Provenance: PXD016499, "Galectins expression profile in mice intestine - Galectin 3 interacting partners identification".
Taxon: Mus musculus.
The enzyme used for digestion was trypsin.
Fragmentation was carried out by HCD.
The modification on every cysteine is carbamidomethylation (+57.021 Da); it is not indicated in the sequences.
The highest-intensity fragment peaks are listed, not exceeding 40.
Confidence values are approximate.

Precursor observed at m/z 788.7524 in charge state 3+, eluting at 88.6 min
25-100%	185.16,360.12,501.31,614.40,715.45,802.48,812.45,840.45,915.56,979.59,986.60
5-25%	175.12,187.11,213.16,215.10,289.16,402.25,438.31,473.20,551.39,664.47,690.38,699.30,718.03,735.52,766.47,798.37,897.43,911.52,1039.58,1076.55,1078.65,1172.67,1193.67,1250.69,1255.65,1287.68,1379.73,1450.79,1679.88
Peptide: LVPDM(ox)IPEVVSEQVSSYLSKK
Match confidence: 90%
Modified residues: oxidation on M5; Mass error: +2.5 ppm; Backbone bonds with an ion: 6 of 20; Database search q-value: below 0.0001; Protein match: Cytosolic non-specific dipeptidase (Cndp2, Q9D1A2); Location: 344-364; Organism: Mus musculus; Neutral mass: 2363.235 Da
Explained peaks:
360.12,internal PDM(ox)
812.45,y7+
185.16,a2+
840.45,y15++
473.20,internal PDM(ox)I
718.03,y19+++
1255.65,y11+
1679.88,y15+
911.52,y8+
1039.58,y9+
699.30,internal PDM(ox)IPE
1076.55,y19++
213.16,b2+
Likely co-fragmented peptide: KPLVIIAEDVDGEALSTLVLNR/3 at m/z 789.12, with y1+ 175.12, y2+ 289.16, y3+ 402.25, b4+ 438.31, y4+ 501.31, b5+ 551.39, y5+ 614.40, b6+ 664.47, y6+ 715.45, y7+ 802.48, y8+ 915.56, b9+ 979.59, y9+ 986.60, b10+ 1078.65, y11+ 1172.67, b11+ 1193.67, b12+ 1250.69, y12+ 1287.68, b13+ 1379.73